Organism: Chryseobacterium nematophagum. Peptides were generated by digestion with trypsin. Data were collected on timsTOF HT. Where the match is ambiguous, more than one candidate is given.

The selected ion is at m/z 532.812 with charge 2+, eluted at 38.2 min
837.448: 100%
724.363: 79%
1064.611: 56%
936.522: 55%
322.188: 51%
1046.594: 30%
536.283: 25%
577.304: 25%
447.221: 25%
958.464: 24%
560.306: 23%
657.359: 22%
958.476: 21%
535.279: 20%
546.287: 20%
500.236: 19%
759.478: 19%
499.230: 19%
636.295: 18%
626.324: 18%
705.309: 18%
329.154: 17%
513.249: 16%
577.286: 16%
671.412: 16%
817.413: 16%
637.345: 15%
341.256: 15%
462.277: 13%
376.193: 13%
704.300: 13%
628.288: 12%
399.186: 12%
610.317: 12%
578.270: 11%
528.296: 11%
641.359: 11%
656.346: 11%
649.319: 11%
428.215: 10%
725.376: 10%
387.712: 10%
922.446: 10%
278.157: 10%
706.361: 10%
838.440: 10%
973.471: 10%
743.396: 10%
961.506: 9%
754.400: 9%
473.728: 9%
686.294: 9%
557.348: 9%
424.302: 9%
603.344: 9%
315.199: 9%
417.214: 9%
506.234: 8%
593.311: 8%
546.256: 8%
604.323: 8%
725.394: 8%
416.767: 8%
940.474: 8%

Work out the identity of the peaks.
278.157 = y2, 462.277 = y4, 577.304 = y5, 724.363 = y6, 837.448 = y7, 936.522 = y8, 341.256 = b3, 603.344 = b5, 706.361 = y6-H2O, 657.359 = b6-NH3, 1064.611 = precursor, 447.221 = int. IFDA

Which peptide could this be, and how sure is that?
{"KVIFDALMK": 0.99}